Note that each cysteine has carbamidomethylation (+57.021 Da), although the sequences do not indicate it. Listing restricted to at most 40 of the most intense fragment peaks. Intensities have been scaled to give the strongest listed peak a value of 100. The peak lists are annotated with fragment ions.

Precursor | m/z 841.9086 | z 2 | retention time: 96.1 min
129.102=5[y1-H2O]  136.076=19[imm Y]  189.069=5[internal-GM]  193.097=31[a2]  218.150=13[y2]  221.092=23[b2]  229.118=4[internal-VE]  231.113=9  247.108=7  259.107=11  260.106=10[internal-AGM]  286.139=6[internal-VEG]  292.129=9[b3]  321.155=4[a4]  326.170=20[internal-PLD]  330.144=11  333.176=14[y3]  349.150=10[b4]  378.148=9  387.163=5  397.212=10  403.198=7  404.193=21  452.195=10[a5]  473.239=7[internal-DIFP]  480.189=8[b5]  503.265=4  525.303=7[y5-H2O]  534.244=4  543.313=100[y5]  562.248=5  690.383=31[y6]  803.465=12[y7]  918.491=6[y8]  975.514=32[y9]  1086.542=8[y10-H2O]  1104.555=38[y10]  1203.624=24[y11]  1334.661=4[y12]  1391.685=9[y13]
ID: GYAGMVEGDIFPLDAK
Conf.: very strong
Competing matches: none
Modifications: none
Monoisotopic mass: 1681.8022 Da
Explained intensity: 82%
Cleavages seen: 12 of 15
Residues whose order the peaks leave open: G1-Y2, P12-L13, A15-K16

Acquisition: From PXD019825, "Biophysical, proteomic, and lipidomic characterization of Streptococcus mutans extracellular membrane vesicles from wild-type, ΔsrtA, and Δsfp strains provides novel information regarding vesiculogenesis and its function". Taxonomy: Streptococcus mutans serotype C. Proteolysis was carried out with trypsin. Note that the instrument was Q Exactive HF.